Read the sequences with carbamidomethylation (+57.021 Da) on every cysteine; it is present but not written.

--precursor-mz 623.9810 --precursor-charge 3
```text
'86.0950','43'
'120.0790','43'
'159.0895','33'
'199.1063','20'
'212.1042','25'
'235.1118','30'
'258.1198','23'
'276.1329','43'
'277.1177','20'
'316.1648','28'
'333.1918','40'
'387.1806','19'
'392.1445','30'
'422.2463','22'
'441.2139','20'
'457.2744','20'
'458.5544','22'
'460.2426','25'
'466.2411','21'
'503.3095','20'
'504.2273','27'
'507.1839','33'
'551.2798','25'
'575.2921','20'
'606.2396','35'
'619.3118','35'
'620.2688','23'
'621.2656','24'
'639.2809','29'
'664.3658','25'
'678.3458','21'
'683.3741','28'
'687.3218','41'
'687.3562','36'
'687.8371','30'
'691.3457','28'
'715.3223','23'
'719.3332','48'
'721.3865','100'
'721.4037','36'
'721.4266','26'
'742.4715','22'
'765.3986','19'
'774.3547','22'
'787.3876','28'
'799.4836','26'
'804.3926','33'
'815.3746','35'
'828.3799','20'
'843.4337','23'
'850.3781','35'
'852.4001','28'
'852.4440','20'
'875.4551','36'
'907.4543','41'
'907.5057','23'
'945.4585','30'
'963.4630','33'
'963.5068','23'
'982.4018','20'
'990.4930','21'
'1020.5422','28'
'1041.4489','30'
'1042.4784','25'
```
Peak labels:
422.2463	y3 +FQK
551.2798	y4 +E
664.3658	y5 +L
721.3865	y6 +G
907.4543	y7 +W
1020.5422	y8 +L
276.1329	b2 +FQ
639.2809	b5 +EFS
850.3781	b7 +PN
963.4630	b8 +L
258.1198	b2-H2O
621.2656	b5-H2O
945.4585	b8-H2O
86.0950	Imm-L/I
120.0790	Imm-F
159.0895	Imm-W
Proposed sequence: FQEFSPNLWGLEFQK (prob. 0.99)
Formula: C90H124N20O24 | Precursor mass error: +6.1 ppm | Share of listed intensity explained: 31% | Protein: Ephrin-B2 (EFNB2, P52799) | Protein positions: 114-128 | Taxon: Homo sapiens

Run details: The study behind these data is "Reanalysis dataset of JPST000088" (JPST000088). Sample species: Homo sapiens. Digestion of the proteins employed trypsin. Data acquired on TripleTOF 5600.